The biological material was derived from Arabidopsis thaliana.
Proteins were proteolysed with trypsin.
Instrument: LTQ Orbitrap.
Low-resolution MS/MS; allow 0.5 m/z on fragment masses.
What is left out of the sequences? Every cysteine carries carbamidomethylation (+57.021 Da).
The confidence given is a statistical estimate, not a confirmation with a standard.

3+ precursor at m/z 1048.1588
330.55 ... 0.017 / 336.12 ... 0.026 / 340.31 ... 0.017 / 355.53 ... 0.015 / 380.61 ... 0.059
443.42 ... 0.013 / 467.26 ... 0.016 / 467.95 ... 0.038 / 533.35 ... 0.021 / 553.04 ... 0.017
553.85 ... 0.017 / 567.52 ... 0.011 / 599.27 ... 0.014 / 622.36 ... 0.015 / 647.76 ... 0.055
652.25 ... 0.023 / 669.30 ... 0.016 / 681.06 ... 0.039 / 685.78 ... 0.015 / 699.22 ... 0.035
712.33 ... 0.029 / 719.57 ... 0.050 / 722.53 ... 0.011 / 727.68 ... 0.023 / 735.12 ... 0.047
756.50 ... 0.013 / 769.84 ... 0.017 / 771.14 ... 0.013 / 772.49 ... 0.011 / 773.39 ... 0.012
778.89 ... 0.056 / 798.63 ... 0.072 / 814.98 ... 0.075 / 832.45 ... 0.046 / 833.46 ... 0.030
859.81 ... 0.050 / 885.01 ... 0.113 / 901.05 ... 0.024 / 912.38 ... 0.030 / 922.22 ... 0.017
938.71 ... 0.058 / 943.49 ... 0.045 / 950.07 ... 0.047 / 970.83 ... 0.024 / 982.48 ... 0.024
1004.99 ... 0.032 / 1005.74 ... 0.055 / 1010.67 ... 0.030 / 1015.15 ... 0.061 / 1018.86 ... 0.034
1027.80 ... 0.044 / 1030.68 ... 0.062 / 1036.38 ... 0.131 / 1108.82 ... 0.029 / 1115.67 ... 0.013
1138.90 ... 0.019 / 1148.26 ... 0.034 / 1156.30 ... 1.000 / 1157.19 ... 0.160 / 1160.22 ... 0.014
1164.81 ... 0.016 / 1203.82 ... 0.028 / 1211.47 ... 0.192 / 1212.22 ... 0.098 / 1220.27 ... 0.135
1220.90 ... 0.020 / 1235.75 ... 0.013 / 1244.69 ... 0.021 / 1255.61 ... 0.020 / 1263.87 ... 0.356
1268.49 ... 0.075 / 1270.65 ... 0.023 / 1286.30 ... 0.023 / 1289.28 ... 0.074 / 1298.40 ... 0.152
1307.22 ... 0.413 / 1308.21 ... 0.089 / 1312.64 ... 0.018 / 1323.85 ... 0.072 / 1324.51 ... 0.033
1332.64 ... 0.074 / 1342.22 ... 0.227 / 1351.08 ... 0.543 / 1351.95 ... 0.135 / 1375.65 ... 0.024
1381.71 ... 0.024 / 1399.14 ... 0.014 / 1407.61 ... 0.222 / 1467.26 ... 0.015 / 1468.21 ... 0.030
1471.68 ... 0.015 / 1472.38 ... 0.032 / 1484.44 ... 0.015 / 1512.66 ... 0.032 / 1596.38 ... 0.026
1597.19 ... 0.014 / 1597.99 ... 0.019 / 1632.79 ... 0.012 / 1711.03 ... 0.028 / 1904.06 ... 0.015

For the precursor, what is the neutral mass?
Taking the proton mass 1.00728 off the m/z and then multiplying by 3 gives 3141.455 Da.

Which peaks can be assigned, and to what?
533.35 (y5); 798.63 (y14^2); 832.45 (b8); 833.46 (b8 M+1); 950.07 (y17^2); 1156.30 (y21^2); 1211.47 (y22-H2O^2 or y22-NH3^2); 1220.27 (y22^2); 1244.69 (b12); 1263.87 (y23^2); 1268.49 (y11); 1298.40 (y24-H2O^2 or y24-NH3^2); 1307.22 (y24^2); 1351.08 (y25^2); 1375.65 (b13); 1407.61 (y26^2)

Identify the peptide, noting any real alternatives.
{"ISELSSSQPVSEMGDQAQNLEHLEAATDR": "near certain"}

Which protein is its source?
Trans-Golgi network-localized SYP41-interacting protein 1 (TNO1, F4I9A2), residues 158 to 186 (not unique: other genes encoding it, 4).

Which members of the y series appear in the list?
y5, y11, y14, y17, y21, y22, y23, y24, y25 and y26.